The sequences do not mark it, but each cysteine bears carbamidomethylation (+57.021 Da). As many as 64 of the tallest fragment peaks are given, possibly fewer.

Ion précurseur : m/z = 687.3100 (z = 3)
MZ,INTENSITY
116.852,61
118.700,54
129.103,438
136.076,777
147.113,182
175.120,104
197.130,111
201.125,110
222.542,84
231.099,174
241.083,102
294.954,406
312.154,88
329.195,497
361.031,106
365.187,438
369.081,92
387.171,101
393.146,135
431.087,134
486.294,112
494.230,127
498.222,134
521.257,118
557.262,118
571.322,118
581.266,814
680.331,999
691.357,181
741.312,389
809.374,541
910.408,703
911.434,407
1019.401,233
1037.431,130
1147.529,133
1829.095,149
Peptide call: EEKEQN[Deamidated]YDLTEVSESMK [55%]; alternatively EEKEQ[Deamidated]NYDLTEVSESMK [35%]
Species: Homo sapiens; Measured neutral mass: 2058.908 Da
Labelled peaks (best match): 680.331 is y6, 581.266 is y5, 136.076 is immonium Y, 809.374 is y7, 129.103 is y1-H2O, 365.187 is y3, 741.312 is b6-H2O, 1019.401 is b8-H2O, 147.113 is y1, 231.099 is a2, 498.222 is b4-H2O, 494.230 is y4, 241.083 is b2-H2O

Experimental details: Sample source (organism): Homo sapiens. Proteolytic enzyme: trypsin. Ion dissociation was performed by HCD.